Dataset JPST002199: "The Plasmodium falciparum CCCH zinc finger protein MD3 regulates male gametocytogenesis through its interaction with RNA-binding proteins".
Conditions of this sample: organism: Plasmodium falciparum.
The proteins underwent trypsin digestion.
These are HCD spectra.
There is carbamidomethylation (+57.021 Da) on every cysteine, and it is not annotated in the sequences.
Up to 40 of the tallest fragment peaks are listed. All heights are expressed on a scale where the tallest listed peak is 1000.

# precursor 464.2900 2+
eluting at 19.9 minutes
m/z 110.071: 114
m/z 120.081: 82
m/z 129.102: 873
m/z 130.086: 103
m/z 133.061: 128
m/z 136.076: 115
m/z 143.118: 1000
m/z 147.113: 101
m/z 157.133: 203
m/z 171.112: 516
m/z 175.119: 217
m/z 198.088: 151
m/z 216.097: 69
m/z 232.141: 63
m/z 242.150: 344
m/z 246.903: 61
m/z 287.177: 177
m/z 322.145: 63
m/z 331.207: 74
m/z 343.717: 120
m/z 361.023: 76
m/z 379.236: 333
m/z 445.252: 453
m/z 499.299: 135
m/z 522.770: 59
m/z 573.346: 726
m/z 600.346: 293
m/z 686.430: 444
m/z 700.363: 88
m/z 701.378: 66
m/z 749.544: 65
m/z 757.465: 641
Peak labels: {"y1 +R": 175.119, "y2 +G": 232.141, "y3 +V": 331.207, "y4 +N": 445.252, "y5 +K": 573.346, "y5++": 287.177, "y6 +L": 686.430, "y6++": 343.717, "y7 +A": 757.465, "y7++": 379.236, "b2 +GI": 171.112, "b3 +A": 242.150, "a2": 143.118}
What it could be:
  GIALKNVGR [99%]
Chemical formula: C40H74N14O11; Calculated monoisotopic mass: 926.5661 Da; Matched intensity: 64%; Backbone bonds with an ion: 7 of 8; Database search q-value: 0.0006; Neutral mass: 926.565 Da; Residues whose order the peaks leave open: G1-I2